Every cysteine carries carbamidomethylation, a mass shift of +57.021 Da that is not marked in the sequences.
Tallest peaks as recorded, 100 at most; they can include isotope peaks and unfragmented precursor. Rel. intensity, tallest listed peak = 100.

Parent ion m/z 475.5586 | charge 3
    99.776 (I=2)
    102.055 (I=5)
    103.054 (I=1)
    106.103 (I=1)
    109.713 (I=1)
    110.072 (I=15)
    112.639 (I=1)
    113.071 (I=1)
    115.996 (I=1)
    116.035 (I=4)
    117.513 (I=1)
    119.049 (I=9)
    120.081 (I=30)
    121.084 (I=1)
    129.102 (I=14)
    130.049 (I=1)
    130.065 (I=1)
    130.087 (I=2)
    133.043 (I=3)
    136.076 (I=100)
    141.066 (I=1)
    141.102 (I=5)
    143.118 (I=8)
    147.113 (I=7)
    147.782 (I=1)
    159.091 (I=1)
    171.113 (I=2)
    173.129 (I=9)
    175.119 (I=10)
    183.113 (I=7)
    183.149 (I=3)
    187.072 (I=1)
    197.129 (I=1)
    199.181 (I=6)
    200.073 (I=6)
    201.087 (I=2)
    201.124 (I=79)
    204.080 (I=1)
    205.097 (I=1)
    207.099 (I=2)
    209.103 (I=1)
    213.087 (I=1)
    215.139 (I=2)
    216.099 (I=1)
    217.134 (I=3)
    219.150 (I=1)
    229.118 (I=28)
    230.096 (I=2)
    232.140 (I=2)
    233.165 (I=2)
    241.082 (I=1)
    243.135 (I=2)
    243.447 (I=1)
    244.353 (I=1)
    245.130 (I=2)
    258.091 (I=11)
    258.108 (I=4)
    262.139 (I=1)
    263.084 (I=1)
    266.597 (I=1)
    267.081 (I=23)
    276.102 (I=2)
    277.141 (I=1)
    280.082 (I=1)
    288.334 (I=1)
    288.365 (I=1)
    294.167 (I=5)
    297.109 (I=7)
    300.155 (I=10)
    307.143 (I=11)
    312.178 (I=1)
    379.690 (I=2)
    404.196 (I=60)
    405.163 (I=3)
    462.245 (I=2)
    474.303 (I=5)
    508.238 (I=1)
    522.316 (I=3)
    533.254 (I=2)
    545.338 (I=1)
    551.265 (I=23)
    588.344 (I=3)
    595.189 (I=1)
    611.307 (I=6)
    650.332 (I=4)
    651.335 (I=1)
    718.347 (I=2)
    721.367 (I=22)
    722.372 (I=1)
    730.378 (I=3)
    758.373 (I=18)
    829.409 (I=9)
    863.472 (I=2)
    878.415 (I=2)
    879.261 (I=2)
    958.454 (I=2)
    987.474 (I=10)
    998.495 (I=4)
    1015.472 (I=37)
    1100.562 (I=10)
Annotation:
297.109: y2 +YD
294.167: b2 +HR
229.118: b3^2 +Y
611.307: b5 +PG
758.373: b6 +F
379.690: b6^2
829.409: b7 +A
958.454: b8 +E
1015.472: b9 +G
508.238: b9^2
116.035: y1-H2O
277.141: b2-NH3
730.378: a6
987.474: a9
258.108: AEG internal
300.155: EGL internal
102.055: immonium E
110.072: immonium H
120.081: immonium F
136.076: immonium Y
121.084: immonium F+i
Match: HRYPGFAEGLYD
ID confidence: 99%
Lower-ranked matches: none close
Calculated mass: 1423.6521 Da | Mass error: +1.3 ppm | Observed mass: 1423.654 Da | Stretches of unproven order: H1-R2, P4-G5, Y11-D12

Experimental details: The sample analysed here came from Schistosoma mansoni. Conditions of this sample: material: esophageal fragment; time: adult, 45 days after mouse infection. Digestion enzyme: trypsin.